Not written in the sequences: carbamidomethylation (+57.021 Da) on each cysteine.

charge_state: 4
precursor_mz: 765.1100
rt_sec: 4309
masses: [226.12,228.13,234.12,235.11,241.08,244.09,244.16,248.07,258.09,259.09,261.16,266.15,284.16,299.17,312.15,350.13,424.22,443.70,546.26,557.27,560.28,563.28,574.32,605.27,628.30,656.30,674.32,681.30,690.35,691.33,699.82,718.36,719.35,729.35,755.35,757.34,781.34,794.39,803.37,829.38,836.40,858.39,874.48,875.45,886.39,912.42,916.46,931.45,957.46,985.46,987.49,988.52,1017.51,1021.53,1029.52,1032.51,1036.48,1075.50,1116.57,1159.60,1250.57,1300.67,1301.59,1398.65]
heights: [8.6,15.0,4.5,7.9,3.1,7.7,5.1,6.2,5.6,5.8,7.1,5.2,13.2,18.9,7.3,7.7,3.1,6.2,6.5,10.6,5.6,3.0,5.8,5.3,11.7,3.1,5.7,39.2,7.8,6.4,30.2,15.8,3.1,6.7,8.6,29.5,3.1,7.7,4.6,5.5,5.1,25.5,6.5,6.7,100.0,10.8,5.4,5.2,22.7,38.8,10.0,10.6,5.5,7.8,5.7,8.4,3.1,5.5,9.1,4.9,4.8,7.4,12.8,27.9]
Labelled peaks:
226.12 int QP
235.11 int SF
241.08 int EE-H2O
244.09 int DQ
258.09 int PC
259.09 int EE
261.16 y2
266.15 int PVS-H2O
284.16 int PVS
350.13 int SFD
424.22 y3
443.70 b8^2
546.26 int PVSFD
557.27 b5
605.27 int PPEGSH
628.30 b6
681.30 y5
691.33 y18^3
699.82 y12^2
729.35 a7
757.34 b7
794.39 y6
858.39 a8
886.39 b8
931.45 y7
957.46 a9
985.46 b9
1036.48 y18^2
1075.50 y9
1250.57 y22^2
1301.59 y11
1398.65 y12
Best hit: SRPSEAEEVPVSFDQPPEGSHLPCYNK selected as M+1 - fairly high
Formula: C132H198N36O46S
Explained intensity: 67%
Backbone bonds with an ion: 13 of 26
From protein: CapZ-interacting protein (RCSD1, Q6JBY9)
Protein positions: 132-158
Precursor neutral mass: 3056.411 Da (M+1 peak)
Order taken from the database: S1-E5, P10-Q15, P17-E18, G19-S20, P23-C24, N26-K27

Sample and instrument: This one is from Homo sapiens. Sample details: material: lymph node metastasis tissue; clinical group: metastatic melanoma; extract: unfractionated tryptic digest of tissue lysate; method: nano-LC C18, Q Exactive top10 DDA. The proteins had been digested by trypsin. Fragment ions were generated by HCD.